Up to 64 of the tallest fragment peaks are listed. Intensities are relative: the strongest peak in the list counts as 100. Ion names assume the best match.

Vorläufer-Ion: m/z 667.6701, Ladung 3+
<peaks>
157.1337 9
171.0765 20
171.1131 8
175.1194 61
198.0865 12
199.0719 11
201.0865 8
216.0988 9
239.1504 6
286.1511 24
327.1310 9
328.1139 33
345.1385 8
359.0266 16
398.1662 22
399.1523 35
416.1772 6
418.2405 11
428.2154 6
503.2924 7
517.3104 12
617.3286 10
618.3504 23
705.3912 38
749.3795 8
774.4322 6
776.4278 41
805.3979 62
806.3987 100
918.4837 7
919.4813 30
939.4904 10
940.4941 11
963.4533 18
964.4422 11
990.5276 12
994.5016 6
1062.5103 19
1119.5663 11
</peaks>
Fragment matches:
175.1194	y1 +R
418.2405	y3 +KD
517.3104	y4 +V
705.3912	y6 +ST
776.4278	y7 +A
939.4904	y8 +Y
171.1131	b2 +LG
428.2154	b4 +EQ
1062.5103	b9
940.4941	y8 isotope
Candidate peptides:
* LGEQKYEDVYASTVKDR (0.99)
PTMs: none; Calculated monoisotopic mass: 1999.9851 Da; Bond coverage: 8 of 16; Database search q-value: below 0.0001; Order not fixed by the main ion series: L1-G2, E3-Q4, K5-V9, S12-T13, K15-D16
Probably co-isolated: QSEAIGMNSIQR (2+), giving b2 216.0988, b3 345.1385, b4 416.1772, y4 503.2924, y7 805.3979, y8 918.4837

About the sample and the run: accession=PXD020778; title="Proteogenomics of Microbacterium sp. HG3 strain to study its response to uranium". Organism of origin: Microbacterium sp. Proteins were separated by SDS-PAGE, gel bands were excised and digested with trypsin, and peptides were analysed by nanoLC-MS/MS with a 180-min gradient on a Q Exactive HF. The sample: strain: HG3. Protein digestion was performed with trypsin. Spectra were acquired on Q Exactive HF.